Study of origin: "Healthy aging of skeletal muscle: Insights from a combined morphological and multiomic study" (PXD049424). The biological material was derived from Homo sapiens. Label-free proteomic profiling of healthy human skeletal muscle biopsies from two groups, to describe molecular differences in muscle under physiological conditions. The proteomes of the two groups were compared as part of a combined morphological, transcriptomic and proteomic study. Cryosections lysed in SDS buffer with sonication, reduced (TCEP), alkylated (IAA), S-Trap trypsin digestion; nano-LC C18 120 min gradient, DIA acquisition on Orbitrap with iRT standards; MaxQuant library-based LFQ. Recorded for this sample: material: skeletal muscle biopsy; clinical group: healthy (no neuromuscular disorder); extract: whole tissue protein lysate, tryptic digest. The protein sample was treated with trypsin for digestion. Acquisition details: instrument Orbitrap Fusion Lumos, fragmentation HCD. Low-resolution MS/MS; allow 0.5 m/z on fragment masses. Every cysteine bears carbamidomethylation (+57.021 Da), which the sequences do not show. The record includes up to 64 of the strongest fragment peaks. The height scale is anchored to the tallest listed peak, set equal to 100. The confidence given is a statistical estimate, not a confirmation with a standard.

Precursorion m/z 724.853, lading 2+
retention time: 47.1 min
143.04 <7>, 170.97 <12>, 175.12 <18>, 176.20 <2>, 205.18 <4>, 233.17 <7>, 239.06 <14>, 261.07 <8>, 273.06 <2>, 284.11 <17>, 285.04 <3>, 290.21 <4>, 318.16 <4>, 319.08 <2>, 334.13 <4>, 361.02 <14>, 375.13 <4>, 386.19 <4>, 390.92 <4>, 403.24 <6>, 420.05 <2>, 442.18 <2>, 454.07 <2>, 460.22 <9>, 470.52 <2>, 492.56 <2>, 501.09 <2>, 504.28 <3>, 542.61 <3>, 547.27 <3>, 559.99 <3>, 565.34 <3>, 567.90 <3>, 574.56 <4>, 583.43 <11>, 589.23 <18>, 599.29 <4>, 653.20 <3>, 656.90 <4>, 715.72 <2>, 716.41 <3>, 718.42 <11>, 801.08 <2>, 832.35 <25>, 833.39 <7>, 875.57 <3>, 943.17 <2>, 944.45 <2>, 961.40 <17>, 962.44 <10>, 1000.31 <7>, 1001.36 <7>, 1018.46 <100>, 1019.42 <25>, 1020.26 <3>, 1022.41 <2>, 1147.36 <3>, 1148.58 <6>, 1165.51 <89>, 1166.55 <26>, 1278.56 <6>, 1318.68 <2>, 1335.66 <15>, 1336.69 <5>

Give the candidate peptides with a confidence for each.
IGIFGENEEVADR, 99%

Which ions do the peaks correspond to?
a2: 143.04
b2: 170.97
y1: 175.12
y2-NH3: 273.06
b3: 284.11
y2: 290.21
y3: 361.02
a4: 403.24
y4-H2O: 442.18
y4: 460.22
y10^2: 583.43
y5: 589.23
b6-H2O: 599.29
y6: 718.42
y7: 832.35
y7 13C: 833.39
y8: 961.40
y8 13C: 962.44
y9-H2O: 1000.31
y9: 1018.46
y9 13C: 1019.42
y10: 1165.51
y10 13C: 1166.55
y11: 1278.56
y12: 1335.66
y12 13C: 1336.69

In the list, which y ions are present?
y1, y2, y3, y4, y5, y6, y7, y8, y9, y10, y11 and y12.